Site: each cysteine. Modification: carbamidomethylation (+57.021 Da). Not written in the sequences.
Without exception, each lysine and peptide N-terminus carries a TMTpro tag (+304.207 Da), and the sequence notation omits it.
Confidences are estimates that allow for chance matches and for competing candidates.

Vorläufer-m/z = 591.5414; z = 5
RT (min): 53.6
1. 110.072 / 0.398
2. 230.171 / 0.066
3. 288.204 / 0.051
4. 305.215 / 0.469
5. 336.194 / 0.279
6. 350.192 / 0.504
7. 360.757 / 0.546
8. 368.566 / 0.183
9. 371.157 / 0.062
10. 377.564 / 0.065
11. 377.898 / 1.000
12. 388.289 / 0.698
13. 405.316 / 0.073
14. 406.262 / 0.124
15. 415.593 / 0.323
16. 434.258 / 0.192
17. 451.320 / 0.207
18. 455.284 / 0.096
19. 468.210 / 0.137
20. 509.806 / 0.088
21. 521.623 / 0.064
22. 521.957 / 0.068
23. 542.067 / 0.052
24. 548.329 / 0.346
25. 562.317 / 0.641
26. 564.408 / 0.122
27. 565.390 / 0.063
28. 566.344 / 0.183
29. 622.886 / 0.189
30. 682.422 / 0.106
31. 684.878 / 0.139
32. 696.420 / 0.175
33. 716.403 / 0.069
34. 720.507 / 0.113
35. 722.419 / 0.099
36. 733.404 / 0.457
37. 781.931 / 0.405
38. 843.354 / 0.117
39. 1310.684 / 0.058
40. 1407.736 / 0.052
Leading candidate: EQHKLFPPSADYPDLRK
Certainty: 99%
Other candidates: none found
Calculated monoisotopic mass: 2952.6643 Da; Precursor error: +2.1 ppm; Share of listed intensity explained: 74%; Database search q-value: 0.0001; Protein match: Creatine kinase S-type, mitochondrial (Ckmt2, Q6P8J7); Protein positions: 43-59
Fragment ions: 110.072 immonium H, 305.215 cleaved tag, 350.192 b3++, 360.757 y3++, 371.157 int. PSAD, 377.898 b4+++, 406.262 a1, 415.593 b5+++, 434.258 b1, 451.320 y1, 468.210 int. PPSAD, 521.623 y11+++, 521.957 y11+++ 13C, 548.329 y6++, 562.317 b2, 566.344 b4++, 622.886 b5++, 684.878 y9++, 696.420 b6++, 720.507 y3, 733.404 y10++, 781.931 y11++

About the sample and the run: In terms of species, the sample is from Mus musculus. Sample conditions: material: heart. The protease here was trypsin. Recorded with HCD fragmentation (instrument: Orbitrap Fusion Lumos).